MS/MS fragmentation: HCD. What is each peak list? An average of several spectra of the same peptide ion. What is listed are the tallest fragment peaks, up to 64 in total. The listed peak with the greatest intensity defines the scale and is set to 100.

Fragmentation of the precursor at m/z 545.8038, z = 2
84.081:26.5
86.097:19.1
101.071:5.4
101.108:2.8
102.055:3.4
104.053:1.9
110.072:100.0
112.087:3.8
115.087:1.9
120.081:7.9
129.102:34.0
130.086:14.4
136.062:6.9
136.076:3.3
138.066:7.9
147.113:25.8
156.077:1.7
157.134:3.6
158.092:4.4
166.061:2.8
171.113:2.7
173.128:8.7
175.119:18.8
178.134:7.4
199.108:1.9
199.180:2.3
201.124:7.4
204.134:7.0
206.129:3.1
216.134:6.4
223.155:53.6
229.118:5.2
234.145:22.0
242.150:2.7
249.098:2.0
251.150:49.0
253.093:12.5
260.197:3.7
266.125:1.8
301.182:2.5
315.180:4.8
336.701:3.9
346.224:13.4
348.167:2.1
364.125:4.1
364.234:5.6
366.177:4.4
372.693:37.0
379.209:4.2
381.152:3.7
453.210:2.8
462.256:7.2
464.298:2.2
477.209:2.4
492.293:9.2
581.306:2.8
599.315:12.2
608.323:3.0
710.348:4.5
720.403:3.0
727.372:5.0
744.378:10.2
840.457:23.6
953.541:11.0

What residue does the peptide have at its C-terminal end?
K (lysine).

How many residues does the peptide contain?
Residues: 9.

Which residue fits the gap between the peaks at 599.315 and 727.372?
The peaks are 128.057 apart, matching glutamine (Q) with residue mass 128.059.

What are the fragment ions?
147.11: y1 +K; 234.15: y2 +S; 462.26: y4 +DL; 599.32: y5 +H; 727.37: y6 +Q; 840.46: y7 +L; 953.54: y8 +L; 251.15: b2 +HL; 364.23: b3 +L; 492.29: b4 +Q; 315.18: b5++ +H; 744.38: b6 +D; 372.69: b6++; 129.10: y1-H2O; 130.09: y1-NH3; 216.13: y2-H2O; 581.31: y5-H2O; 710.35: y6-NH3; 346.22: b3-H2O; 223.16: a2; 464.30: a4; 173.13: internal LS-CO; 201.12: internal LS; 229.12: internal DL; 242.15: internal LQ; 253.09: internal HD; 266.13: internal QH; 366.18: internal HDL; 379.21: internal LQH; 381.15: internal QHD; 453.21: internal HDLS; 84.08: immonium K-NH3; 86.10: immonium L/I; 101.07: immonium Q; 101.11: immonium K; 110.07: immonium H

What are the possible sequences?
HLLQHDLSK 0.99

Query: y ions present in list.
y1, y2, y4, y5, y6, y7 and y8.

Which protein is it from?
Bifunctional uridylyltransferase/uridylyl-removing enzyme (glnD, P27249), residues 686 to 694.

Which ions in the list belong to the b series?
b2, b3, b4, b5 and b6.

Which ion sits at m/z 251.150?
m/z 251.150 is identified as b2, representing the first 2 residues (HL), charge 1+.